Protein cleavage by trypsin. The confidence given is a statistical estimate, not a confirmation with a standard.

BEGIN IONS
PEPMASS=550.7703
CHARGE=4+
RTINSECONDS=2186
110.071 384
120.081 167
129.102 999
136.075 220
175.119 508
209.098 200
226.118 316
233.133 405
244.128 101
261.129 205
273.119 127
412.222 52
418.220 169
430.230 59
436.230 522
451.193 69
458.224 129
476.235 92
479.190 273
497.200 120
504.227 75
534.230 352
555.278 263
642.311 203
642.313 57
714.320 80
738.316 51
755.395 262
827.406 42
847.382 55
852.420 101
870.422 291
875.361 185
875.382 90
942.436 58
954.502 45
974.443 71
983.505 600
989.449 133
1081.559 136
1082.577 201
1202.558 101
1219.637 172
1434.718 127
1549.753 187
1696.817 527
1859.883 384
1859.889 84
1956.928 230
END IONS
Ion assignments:
mz,ion
110.071,H immonium
120.081,F immonium
136.075,Y immonium
175.119,y1
226.118,b2-H2O
244.128,b2
418.220,y3
555.278,y4
642.311,y5
755.395,y6
870.422,y7
983.505,y8
1082.577,y9
1219.637,y10
1434.718,y12
1549.753,y13
1696.817,y14
1859.883,y15
1956.928,y16
Possible peptides:
1. DKPYFDSQHVIDISHGWR - 98%
Modified residues: none | Chemical formula: C100H142N28O29 | Calculated mass: 2199.0498 Da | Error: +1.1 ppm | Bonds covered: 14 of 17 | Order not fixed by the main ion series: D1-K2, S7-Q8, G16-W17